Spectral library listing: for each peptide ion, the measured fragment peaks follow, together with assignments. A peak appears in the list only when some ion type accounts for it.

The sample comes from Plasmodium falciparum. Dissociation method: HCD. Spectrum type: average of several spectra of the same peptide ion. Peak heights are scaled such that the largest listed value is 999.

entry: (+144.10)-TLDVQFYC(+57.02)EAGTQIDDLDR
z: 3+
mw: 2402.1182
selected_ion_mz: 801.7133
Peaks
#1 moz 1392.611, intensity 47, assignment y12
#2 moz 1232.581, intensity 63, assignment y11
#3 moz 1103.538, intensity 133, assignment y10
#4 moz 1032.501, intensity 257, assignment y9
#5 moz 1014.489, intensity 71, assignment y9-H2O
#6 moz 1011.533, intensity 103, assignment b7
#7 moz 975.480, intensity 74, assignment y8
#8 moz 874.431, intensity 86, assignment y7
#9 moz 857.405, intensity 80, assignment y7-NH3
#10 moz 848.469, intensity 430, assignment b6
#11 moz 820.473, intensity 82, assignment a6
#12 moz 746.372, intensity 202, assignment y6
#13 moz 701.400, intensity 877, assignment b5
#14 moz 673.407, intensity 70, assignment a5
#15 moz 633.286, intensity 218, assignment y5
#16 moz 573.341, intensity 483, assignment b4
#17 moz 545.347, intensity 47, assignment a4
#18 moz 518.260, intensity 289, assignment y4
#19 moz 474.272, intensity 829, assignment b3
#20 moz 403.232, intensity 324, assignment y3
#21 moz 361.120, intensity 81, assignment int(C(+57.02)EA)
#22 moz 359.243, intensity 77, assignment b2
#23 moz 344.147, intensity 60, assignment int(IDD)
#24 moz 324.103, intensity 44, assignment int(YC(+57.02))
#25 moz 290.148, intensity 77, assignment y2
#26 moz 290.082, intensity 178, assignment int(C(+57.02)E)
#27 moz 273.121, intensity 68, assignment y2-NH3
#28 moz 262.087, intensity 72, assignment int(C(+57.02)E-CO)
#29 moz 258.110, intensity 72, assignment int(EAG)
#30 moz 246.158, intensity 83, assignment b1
#31 moz 242.151, intensity 46, assignment int(QI)
#32 moz 230.115, intensity 113, assignment int(TQ)
#33 moz 229.120, intensity 93, assignment int(LD)
#34 moz 228.135, intensity 94, assignment int(VQ)
#35 moz 212.104, intensity 104, assignment int(TQ-H2O)
#36 moz 201.124, intensity 103, assignment int(LD-CO)
#37 moz 200.141, intensity 51, assignment int(VQ-CO)
#38 moz 175.120, intensity 545, assignment y1
#39 moz 159.077, intensity 52, assignment int(GT)
#40 moz 158.093, intensity 82, assignment y1-NH3
#41 moz 145.109, intensity 190, assignment intact tag
#42 moz 141.067, intensity 65, assignment int(GT-H2O)
#43 moz 136.076, intensity 999, assignment Y immonium
#44 moz 133.044, intensity 198, assignment C(cam) immonium
#45 moz 129.066, intensity 89, assignment int(AG)
$$$$
Estimated probability: 99%

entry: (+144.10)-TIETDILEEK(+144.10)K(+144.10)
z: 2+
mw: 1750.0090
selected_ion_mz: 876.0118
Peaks
#1 moz 1505.860, intensity 212, assignment y10
#2 moz 1460.799, intensity 30, assignment b10
#3 moz 1392.777, intensity 289, assignment y9
#4 moz 1374.767, intensity 46, assignment y9-H2O
#5 moz 1263.734, intensity 450, assignment y8
#6 moz 1245.719, intensity 29, assignment y8-H2O
#7 moz 1188.601, intensity 54, assignment b9
#8 moz 1162.688, intensity 352, assignment y7
#9 moz 1059.565, intensity 116, assignment b8
#10 moz 1047.661, intensity 532, assignment y6
#11 moz 934.577, intensity 572, assignment y5
#12 moz 930.522, intensity 139, assignment b7
#13 moz 916.565, intensity 17, assignment y5-H2O
#14 moz 867.003, intensity 446, assignment p-H2O++
#15 moz 821.493, intensity 407, assignment y4
#16 moz 817.438, intensity 349, assignment b6
#17 moz 803.489, intensity 59, assignment y4-H2O
#18 moz 799.426, intensity 24, assignment b6-H2O
#19 moz 789.445, intensity 45, assignment a6
#20 moz 753.433, intensity 72, assignment y10++
#21 moz 730.904, intensity 75, assignment b10++
#22 moz 704.355, intensity 999, assignment b5
#23 moz 696.891, intensity 46, assignment y9++
#24 moz 692.451, intensity 337, assignment y3
#25 moz 686.343, intensity 112, assignment b5-H2O
#26 moz 675.455, intensity 22, assignment y3-H2O 13C
#27 moz 674.440, intensity 83, assignment y3-H2O
#28 moz 644.370, intensity 22, assignment int(LEEK(+144.10))
#29 moz 632.373, intensity 67, assignment y8++
#30 moz 589.325, intensity 143, assignment b4
#31 moz 571.316, intensity 103, assignment b4-H2O
#32 moz 563.409, intensity 439, assignment y2
#33 moz 531.289, intensity 18, assignment int(EEK(+144.10))
#34 moz 524.335, intensity 63, assignment y6++
#35 moz 488.282, intensity 585, assignment b3
#36 moz 460.287, intensity 107, assignment a3
#37 moz 459.206, intensity 18, assignment int(IETD)
#38 moz 402.248, intensity 31, assignment int(EK(+144.10))
#39 moz 359.239, intensity 281, assignment b2
#40 moz 341.228, intensity 37, assignment b2-H2O
#41 moz 331.244, intensity 68, assignment a2
#42 moz 291.213, intensity 207, assignment y1
#43 moz 246.154, intensity 393, assignment b1
#44 moz 218.159, intensity 142, assignment a1
#45 moz 145.110, intensity 169, assignment intact tag
$$$$
Estimated probability: 99%